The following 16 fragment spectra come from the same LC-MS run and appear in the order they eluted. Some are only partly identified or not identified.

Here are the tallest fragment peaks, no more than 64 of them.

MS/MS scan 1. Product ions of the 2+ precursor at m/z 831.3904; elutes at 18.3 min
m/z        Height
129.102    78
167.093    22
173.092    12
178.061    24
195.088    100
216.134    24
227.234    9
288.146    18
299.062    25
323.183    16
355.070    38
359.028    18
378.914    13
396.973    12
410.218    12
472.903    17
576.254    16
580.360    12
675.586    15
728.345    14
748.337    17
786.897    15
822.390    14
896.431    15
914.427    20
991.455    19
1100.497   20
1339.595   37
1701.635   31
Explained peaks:
* 167.09 = a2
* 173.09 = y2
* 195.09 = b2
* 216.13 = internal KS
* 323.18 = b3
* 410.22 = b4
* 728.35 = b8
* 748.34 = y8
* 822.39 = prec-H2O++
* 896.43 = b10-H2O
* 914.43 = b10
* 991.46 = y11
* 1100.50 = b12
* 1339.60 = y15
Hits: {"GHKSSSSGSVGESSSKGP": "90%"}
Error: +0.6 ppm
Intensity explained: 50%
Bonds covered: 8 of 17
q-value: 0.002
Observed mass: 1660.766 Da

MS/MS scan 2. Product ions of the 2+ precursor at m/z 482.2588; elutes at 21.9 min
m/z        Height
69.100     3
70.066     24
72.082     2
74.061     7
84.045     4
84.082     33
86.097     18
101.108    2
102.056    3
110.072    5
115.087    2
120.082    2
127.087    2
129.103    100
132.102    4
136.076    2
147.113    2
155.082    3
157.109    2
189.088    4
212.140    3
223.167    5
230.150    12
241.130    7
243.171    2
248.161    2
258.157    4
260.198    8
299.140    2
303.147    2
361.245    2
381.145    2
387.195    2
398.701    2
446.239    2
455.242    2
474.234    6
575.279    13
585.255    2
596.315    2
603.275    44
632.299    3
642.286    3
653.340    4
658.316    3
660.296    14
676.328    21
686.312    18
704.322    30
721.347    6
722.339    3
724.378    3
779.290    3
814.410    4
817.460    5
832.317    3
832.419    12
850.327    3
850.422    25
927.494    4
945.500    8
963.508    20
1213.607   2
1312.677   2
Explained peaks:
* 74.06 = a1
* 84.05 = Imm-E-H2O
* 84.08 = Imm-K-NH3
* 86.10 = Imm-L/I
* 101.11 = Imm-K
* 102.06 = Imm-E
* 132.10 = y1
* 241.13 = b2-NH3
* 243.17 = y2-NH3
* 258.16 = b2
* 260.20 = y2
* 361.25 = y3
* 446.24 = a4
* 474.23 = b4
* 575.28 = a5
* 603.28 = b5
* 676.33 = a6
* 686.31 = b6-H2O
* 704.32 = b6
* 814.41 = b7-H2O
* 832.42 = b7
* 963.51 = prec
Hits: {"TRESETKL": "98%"}
Error: -0.2 ppm
Intensity explained: 48%
Bonds covered: 5 of 7
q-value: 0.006
Observed mass: 962.503 Da

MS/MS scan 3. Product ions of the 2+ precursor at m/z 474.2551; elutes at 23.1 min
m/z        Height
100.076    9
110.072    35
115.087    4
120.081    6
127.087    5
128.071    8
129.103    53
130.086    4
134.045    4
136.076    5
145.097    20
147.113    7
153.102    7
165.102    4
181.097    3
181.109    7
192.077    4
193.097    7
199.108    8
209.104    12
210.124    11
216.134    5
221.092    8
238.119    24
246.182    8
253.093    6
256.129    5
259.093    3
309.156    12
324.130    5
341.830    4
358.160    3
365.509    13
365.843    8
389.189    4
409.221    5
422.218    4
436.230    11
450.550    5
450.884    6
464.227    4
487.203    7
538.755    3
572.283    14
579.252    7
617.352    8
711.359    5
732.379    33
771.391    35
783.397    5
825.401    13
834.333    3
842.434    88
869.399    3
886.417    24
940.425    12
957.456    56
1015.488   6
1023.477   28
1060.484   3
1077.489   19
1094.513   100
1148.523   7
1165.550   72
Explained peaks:
* 129.10 = y1-H2O
* 130.09 = y1-NH3
* 147.11 = y1
* 199.11 = b2-NH3
* 216.13 = b2
* 246.18 = y2
* 617.35 = y5
* 732.38 = y6
* 783.40 = b7-H2O
Hits: {"SKDLEEVK": "70%", "none of these": "30%"}
Observed mass: 946.496 Da

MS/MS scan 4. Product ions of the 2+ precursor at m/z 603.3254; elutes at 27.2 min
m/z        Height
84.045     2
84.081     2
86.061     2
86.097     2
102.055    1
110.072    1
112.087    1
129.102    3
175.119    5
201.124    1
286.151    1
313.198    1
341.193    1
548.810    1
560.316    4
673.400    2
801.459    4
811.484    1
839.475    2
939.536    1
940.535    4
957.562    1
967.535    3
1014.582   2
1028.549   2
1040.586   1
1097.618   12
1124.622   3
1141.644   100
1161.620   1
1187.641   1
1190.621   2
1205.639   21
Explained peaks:
* 84.05 = Imm-Q-NH3
* 86.10 = Imm-L/I
* 112.09 = Imm-R-NH3
* 175.12 = y1
* 286.15 = y2-NH3
* 341.19 = b3-CH4SO
* 560.32 = y5
* 673.40 = y6
* 801.46 = y7
* 839.48 = b8-CH4SO
* 940.54 = y8-NH3
* 957.56 = y8
* 967.54 = b9-CH4SO
* 1205.64 = prec
Hits: {"TM(+15.99)RQLGSLQR": "90%"}
Error: +1.3 ppm
Intensity explained: 28%
Bonds covered: 5 of 9
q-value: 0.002
Observed mass: 1204.636 Da

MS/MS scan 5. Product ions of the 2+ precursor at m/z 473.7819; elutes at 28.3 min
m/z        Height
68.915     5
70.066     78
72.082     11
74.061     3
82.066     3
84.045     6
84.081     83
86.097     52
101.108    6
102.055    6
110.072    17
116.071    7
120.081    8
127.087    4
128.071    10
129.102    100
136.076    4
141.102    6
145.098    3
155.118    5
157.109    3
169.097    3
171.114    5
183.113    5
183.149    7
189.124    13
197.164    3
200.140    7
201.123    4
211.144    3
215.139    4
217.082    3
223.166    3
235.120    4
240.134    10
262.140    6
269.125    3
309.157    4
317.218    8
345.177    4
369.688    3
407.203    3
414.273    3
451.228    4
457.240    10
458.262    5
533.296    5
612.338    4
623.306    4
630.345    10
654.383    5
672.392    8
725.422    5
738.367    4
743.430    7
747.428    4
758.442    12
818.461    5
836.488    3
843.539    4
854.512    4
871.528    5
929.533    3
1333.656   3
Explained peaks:
* 74.06 = Imm-T
* 84.05 = Imm-E-H2O
* 84.08 = Imm-K-NH3
* 86.10 = Imm-L/I
* 101.11 = a1
* 102.06 = Imm-E
* 171.11 = y2-H2O
* 183.11 = b2-NH3
* 189.12 = y2
* 200.14 = b2
* 317.22 = y3
* 345.18 = internal SEK
* 414.27 = b4
* 458.26 = internal LSEK
* 533.30 = y5
* 612.34 = b6-H2O
* 630.35 = b6
* 747.43 = y7
* 758.44 = b7
* 818.46 = y8
* 871.53 = b8
Hits: {"KATLSEKLG": "99%"}
Error: -0.3 ppm
Intensity explained: 39%
Bonds covered: 6 of 8
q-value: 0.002
Observed mass: 945.549 Da

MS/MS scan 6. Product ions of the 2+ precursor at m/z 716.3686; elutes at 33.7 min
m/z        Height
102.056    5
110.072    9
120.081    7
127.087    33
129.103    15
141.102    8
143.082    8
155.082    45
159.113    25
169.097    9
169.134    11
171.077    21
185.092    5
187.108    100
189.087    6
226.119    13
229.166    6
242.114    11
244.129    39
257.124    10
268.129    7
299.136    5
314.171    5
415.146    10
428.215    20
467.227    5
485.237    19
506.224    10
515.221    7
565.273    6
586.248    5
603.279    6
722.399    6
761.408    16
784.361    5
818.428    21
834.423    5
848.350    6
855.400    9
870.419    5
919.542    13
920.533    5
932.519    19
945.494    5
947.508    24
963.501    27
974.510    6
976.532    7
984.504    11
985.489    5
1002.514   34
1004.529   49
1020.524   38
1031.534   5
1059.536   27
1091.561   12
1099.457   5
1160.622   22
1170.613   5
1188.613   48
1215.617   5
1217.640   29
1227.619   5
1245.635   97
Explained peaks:
* 127.09 = internal GP-CO
* 155.08 = internal GP
* 159.11 = a2
* 169.10 = b2-H2O
* 185.09 = internal PS
* 187.11 = b2
* 226.12 = b3-H2O
* 242.11 = internal GPS
* 244.13 = b3
* 299.14 = internal GPSG
* 428.22 = y5
* 467.23 = y6-H2O
* 485.24 = y6
* 722.40 = b8
* 761.41 = b9-H2O
* 945.49 = y11-H2O
* 947.51 = b11
* 963.50 = y11
* 976.53 = a12
* 1002.51 = y12-H2O
* 1004.53 = b12
* 1020.52 = y12
* 1091.56 = y13
* 1160.62 = a14
* 1170.61 = b14-H2O
* 1188.61 = b14
* 1217.64 = a15
* 1227.62 = b15-H2O
* 1245.64 = b15
Hits: {"SVGPAGPRGPAGPSGPA": "99%"}
Error: -2.8 ppm
Intensity explained: 71%
Bonds covered: 10 of 16
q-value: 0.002
Observed mass: 1430.723 Da

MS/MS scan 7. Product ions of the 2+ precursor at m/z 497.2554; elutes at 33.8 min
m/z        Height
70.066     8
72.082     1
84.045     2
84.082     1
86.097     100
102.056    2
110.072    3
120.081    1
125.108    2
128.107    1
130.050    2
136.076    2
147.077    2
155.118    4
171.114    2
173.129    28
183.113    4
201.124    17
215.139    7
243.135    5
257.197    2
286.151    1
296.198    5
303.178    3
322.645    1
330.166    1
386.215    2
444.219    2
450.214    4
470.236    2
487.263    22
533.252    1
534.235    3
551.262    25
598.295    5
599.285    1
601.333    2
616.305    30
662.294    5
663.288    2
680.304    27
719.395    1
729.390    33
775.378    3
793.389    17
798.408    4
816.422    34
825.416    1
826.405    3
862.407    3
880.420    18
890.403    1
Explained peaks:
* 84.05 = Imm-E-H2O
* 86.10 = Imm-L/I
* 102.06 = Imm-E
* 130.05 = y1-NH3
* 147.08 = y1
* 173.13 = a2
* 183.11 = b2-H2O
* 201.12 = b2
* 215.14 = internal LE-CO
* 243.14 = internal LE
* 286.15 = y2-NH3
* 296.20 = b3-H2O
* 303.18 = y2
* 330.17 = internal SLE
* 386.22 = y3-CH4SO
* 450.21 = y3
* 487.26 = y4-CH4SO
* 533.25 = y4-H2O
* 534.24 = y4-NH3
* 551.26 = y4
* 616.31 = y5-CH4SO
* 662.29 = y5-H2O
* 680.30 = y5
* 729.39 = y6-CH4SO
* 775.38 = y6-H2O
* 793.39 = y6
* 816.42 = y7-CH4SO
* 862.41 = y7-H2O
* 880.42 = y7
Hits: {"LSLETM(+15.99)RQ": "99%"}
Error: +0.2 ppm
Intensity explained: 88%
Bonds covered: 7 of 7
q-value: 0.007
Observed mass: 992.496 Da

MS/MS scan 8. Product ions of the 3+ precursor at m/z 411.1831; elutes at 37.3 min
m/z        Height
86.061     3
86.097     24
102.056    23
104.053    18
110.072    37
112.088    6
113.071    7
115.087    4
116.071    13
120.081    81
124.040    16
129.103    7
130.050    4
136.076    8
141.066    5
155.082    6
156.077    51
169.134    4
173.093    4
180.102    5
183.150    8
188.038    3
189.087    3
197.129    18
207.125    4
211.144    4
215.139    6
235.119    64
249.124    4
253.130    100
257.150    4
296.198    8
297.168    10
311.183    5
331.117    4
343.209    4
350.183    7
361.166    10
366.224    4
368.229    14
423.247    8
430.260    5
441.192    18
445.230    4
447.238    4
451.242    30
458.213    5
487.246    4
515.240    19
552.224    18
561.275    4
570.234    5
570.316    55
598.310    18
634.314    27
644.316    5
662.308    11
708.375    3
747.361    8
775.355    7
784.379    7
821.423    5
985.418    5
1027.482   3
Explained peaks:
* 102.06 = Imm-E
* 104.05 = Imm-M
* 110.07 = Imm-H
* 112.09 = Imm-R-NH3
* 120.08 = Imm-F
* 141.07 = b2-CH4SO
* 155.08 = internal PG
* 156.08 = y1
* 235.12 = y2-H2O
* 253.13 = y2
* 297.17 = b3-CH4SO
* 311.18 = internal RPG
* 361.17 = b3
* 441.19 = y4
* 451.24 = b5-CH4SO
* 458.21 = b4
* 487.25 = a5
* 515.24 = b5
* 552.22 = y5-H2O
* 570.23 = y5
* 598.31 = b6-CH4SO
* 634.31 = a6
* 662.31 = b6
* 784.38 = b8-CH4SO
* 1027.48 = y9
Hits: {"GM(+15.99)RPGFEGMPH": "99%"}
Error: +0.1 ppm
Intensity explained: 65%
Bonds covered: 8 of 10
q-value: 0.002
Observed mass: 1230.527 Da

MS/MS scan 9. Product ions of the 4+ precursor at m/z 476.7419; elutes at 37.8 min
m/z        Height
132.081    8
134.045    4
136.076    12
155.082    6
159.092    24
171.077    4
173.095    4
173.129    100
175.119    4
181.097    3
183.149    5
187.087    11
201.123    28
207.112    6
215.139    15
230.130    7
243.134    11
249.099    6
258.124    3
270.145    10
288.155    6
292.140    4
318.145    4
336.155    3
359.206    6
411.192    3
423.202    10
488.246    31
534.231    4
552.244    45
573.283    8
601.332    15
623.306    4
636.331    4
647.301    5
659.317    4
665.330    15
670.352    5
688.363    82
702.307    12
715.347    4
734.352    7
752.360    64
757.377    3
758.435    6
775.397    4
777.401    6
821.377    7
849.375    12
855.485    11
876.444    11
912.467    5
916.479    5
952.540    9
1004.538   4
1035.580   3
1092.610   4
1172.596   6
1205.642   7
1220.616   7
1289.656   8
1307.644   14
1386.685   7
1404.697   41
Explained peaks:
* 134.05 = y1
* 159.09 = Imm-W
* 215.14 = a2
* 243.13 = b2
* 647.30 = y5
* 757.38 = y6-H2O
* 775.40 = y6
* 876.44 = y7
* 1004.54 = y8
* 1220.62 = y10
* 1307.64 = y11
* 1386.69 = y12-H2O
* 1404.70 = y12
Hits: {"LEAWPSTDKTKREEVD": "99%"}
Error: +3.2 ppm
Intensity explained: 19%
Bonds covered: 9 of 15
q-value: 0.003
Observed mass: 1902.938 Da

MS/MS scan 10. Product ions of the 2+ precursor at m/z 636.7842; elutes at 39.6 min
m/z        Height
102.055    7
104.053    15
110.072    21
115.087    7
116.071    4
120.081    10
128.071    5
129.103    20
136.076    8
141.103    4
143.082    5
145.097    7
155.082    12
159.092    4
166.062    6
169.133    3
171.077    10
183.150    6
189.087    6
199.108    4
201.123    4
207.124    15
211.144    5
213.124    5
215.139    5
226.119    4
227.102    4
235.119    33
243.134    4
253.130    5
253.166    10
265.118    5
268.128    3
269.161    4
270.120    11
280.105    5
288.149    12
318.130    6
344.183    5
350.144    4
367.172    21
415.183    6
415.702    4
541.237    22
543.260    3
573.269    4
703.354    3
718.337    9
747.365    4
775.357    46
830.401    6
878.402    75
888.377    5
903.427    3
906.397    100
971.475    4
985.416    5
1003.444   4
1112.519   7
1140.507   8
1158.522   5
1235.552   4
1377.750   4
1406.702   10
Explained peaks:
* 102.06 = Imm-E
* 104.05 = Imm-M
* 110.07 = Imm-H
* 120.08 = Imm-F
* 270.12 = y2
* 288.15 = b2
* 350.14 = y3-NH3
* 367.17 = y3
* 718.34 = b6
* 747.37 = a7
* 775.36 = b7
* 878.40 = a8
* 888.38 = y8
* 906.40 = b8
* 985.42 = y9
* 1003.44 = b9
* 1112.52 = a10
* 1140.51 = b10
Hits: {"MRPGFEGMPHN": "99%"}
Error: -0.1 ppm
Intensity explained: 54%
Bonds covered: 7 of 10
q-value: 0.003
Observed mass: 1271.554 Da

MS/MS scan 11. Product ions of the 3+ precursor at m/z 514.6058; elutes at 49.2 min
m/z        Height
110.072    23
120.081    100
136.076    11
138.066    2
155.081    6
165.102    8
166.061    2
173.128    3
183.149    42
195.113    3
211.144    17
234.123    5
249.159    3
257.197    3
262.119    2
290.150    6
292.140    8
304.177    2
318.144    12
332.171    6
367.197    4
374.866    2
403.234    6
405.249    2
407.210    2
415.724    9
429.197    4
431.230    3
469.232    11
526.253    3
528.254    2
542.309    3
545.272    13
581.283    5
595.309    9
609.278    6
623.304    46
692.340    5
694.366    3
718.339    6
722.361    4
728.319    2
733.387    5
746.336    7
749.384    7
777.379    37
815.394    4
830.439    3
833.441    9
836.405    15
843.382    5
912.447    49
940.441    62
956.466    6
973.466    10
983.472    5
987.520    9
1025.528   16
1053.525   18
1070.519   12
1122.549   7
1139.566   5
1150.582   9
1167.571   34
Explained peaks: -
Hits: no reliable match
Observed mass: 1540.796 Da

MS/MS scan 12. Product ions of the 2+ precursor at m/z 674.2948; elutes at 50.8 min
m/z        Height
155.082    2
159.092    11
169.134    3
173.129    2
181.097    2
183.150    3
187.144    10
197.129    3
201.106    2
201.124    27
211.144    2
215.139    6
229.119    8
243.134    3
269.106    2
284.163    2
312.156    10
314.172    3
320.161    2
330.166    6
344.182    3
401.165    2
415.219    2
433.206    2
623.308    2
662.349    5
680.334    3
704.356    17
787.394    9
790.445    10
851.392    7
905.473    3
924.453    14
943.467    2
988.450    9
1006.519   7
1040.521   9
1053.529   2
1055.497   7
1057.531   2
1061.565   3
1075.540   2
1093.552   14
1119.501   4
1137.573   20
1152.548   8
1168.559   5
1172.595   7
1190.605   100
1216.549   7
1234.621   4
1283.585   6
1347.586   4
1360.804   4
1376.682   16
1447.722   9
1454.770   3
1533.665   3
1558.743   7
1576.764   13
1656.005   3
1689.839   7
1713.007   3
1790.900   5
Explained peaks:
* 201.11 = a2
* 320.16 = y3
* 704.36 = y6
* 787.39 = y7-CH4SO
* 851.39 = y7
* 924.45 = y8-CH4SO
* 988.45 = y8
* 1055.50 = y9-CH4SO
* 1119.50 = y9
* 1152.55 = y10-CH4SO
* 1216.55 = y10
* 1347.59 = prec
Hits: {"MPMHM(+15.99)PRMPGF": "85%", "none of these": "15%"}
Error: -0.4 ppm
Intensity explained: 19%
Bonds covered: 6 of 10
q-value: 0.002
Observed mass: 1346.575 Da

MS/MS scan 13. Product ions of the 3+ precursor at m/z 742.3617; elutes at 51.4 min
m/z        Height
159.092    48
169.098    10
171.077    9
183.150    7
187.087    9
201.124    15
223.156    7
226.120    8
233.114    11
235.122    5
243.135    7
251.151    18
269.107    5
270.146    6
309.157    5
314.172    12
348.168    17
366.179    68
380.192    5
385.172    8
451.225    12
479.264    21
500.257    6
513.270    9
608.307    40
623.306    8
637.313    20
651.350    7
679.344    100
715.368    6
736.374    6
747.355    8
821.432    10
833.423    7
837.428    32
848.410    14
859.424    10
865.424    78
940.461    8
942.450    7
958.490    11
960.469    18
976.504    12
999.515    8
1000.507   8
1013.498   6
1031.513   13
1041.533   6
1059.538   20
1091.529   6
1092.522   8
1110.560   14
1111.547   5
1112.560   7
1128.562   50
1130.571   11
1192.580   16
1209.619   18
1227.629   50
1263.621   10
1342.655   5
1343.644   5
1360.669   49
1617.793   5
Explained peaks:
* 159.09 = Imm-W
* 169.10 = internal PA
* 201.12 = a2
* 223.16 = internal LH-CO
* 233.11 = y2
* 243.14 = internal LE
* 251.15 = internal LH
* 270.15 = internal PAT
* 314.17 = internal LEA
* 348.17 = b3-H2O
* 366.18 = b3
* 380.19 = internal HLE
* 385.17 = internal PATD
* 479.26 = b4
* 500.26 = internal LEAW
* 513.27 = internal PATDK
* 608.31 = b5
* 623.31 = y11-H2O++
* 651.35 = a6
* 679.34 = b6
* 736.37 = prec-H2O+++
* 747.36 = y6
* 837.43 = a7
* 848.41 = y7
* 859.42 = b15-NH3++
* 865.42 = b7
* 958.49 = y8-H2O
* 976.50 = y8
* 1091.53 = y9
* 1192.58 = y10
* 1263.62 = y11
* 1342.66 = y12-H2O
* 1343.64 = y12-NH3
* 1360.67 = y12
* 1617.79 = y14
Hits: {"DLHLEAWPATDKTKQEEVD": "99%"}
Error: -0.7 ppm
Intensity explained: 66%
Bonds covered: 12 of 18
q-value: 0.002
Observed mass: 2224.063 Da

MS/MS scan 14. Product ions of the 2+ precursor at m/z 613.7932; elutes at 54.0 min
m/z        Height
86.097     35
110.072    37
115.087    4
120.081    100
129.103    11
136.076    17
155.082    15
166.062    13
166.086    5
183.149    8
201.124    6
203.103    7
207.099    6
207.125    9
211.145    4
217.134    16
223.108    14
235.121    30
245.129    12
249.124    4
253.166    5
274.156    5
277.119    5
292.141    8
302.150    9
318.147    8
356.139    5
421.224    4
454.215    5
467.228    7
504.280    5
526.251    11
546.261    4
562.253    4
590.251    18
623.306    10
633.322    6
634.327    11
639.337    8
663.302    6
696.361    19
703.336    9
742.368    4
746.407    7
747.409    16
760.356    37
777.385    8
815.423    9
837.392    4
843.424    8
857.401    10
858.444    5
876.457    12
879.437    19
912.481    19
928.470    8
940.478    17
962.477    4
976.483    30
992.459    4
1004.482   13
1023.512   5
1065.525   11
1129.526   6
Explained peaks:
* 86.10 = Imm-L/I
* 110.07 = Imm-H
* 120.08 = Imm-F
* 155.08 = internal GP
* 207.13 = a2
* 217.13 = internal PF-CO
* 223.11 = y2
* 235.12 = b2
* 245.13 = internal PF
* 302.15 = internal GPF
* 356.14 = internal HM(+15.99)A
* 467.23 = y4
* 526.25 = b5-CH4SO
* 562.25 = a5
* 590.25 = b5
* 639.34 = b6-CH4SO
* 696.36 = b7-CH4SO
* 703.34 = b6
* 760.36 = b7
* 857.40 = b8
* 928.47 = y9-CH4SO
* 940.48 = b9-CH4SO
* 976.48 = a9
* 992.46 = y9
* 1004.48 = b9
* 1065.53 = y10-CH4SO
* 1129.53 = y10
Hits: {"PHM(+15.99)AHLGPFFG": "99%"}
Error: +1.3 ppm
Intensity explained: 63%
Bonds covered: 7 of 10
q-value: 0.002
Observed mass: 1225.572 Da

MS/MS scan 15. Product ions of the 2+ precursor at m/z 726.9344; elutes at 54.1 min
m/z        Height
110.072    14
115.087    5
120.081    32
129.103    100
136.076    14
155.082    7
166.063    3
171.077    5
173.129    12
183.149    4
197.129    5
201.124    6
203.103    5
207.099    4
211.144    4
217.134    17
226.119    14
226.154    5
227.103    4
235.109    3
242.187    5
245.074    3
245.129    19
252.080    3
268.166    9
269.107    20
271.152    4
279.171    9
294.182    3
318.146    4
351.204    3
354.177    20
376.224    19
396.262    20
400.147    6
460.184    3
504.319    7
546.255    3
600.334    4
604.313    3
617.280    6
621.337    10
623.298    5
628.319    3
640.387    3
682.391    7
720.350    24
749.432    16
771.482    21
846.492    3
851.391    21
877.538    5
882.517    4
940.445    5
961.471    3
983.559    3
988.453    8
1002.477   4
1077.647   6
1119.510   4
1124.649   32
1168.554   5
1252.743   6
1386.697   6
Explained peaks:
* 120.08 = Imm-F
* 173.13 = a2
* 201.12 = b2
* 268.17 = internal PGL
* 279.17 = y2
* 354.18 = internal PQQ
* 376.22 = y3
* 396.26 = internal PGLK
* 504.32 = y4
* 621.34 = internal PQQPGL
* 640.39 = internal PGLKPF
* 682.39 = b6
* 771.48 = y7
* 882.52 = y8-NH3
* 1077.65 = b10
* 1124.65 = y10
* 1252.74 = y11
Hits: {"SLKPQQPGLKPFL": "99%"}
Error: +2.9 ppm
Intensity explained: 35%
Bonds covered: 6 of 12
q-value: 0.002
Observed mass: 1451.854 Da

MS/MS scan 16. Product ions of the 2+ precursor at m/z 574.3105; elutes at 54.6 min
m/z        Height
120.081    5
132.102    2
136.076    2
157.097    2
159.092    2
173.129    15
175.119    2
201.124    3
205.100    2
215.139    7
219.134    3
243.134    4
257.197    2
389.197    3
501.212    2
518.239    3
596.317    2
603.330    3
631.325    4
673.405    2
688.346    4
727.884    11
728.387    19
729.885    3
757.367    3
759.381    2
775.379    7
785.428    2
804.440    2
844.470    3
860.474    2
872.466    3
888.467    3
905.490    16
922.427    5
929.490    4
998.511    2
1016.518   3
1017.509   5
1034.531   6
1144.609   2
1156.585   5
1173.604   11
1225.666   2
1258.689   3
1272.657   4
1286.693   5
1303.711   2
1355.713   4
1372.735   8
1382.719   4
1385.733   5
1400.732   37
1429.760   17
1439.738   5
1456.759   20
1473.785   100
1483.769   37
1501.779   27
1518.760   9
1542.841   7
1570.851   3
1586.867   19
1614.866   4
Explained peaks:
* 132.10 = y1
* 201.12 = y2-H2O
* 215.14 = a2
* 219.13 = y2
* 243.13 = b2
* 603.33 = a5
* 631.33 = b5
* 673.41 = y6
* 759.38 = b6
* 804.44 = y7
* 844.47 = a7
* 872.47 = b7
* 888.47 = y8-NH3
* 905.49 = y8
* 929.49 = b8
* 998.51 = b9-H2O
* 1016.52 = b9
* 1017.51 = y9-NH3
* 1034.53 = y9
Hits: {"LETMRQLGSL": "90%"}
Error: -0.2 ppm
Intensity explained: 15%
Bonds covered: 9 of 9
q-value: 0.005
Observed mass: 1146.606 Da

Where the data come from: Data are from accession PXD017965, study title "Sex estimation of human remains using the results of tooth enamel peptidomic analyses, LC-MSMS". Species sampled: Homo sapiens. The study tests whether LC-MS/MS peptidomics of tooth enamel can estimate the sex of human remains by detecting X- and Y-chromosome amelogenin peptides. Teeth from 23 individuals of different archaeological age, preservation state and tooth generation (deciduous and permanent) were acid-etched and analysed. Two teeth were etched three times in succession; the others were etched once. Conditions of this sample: material: tooth enamel (archaeological remains). Proteolytic digestion was not part of the sample preparation. The instrument was Q Exactive.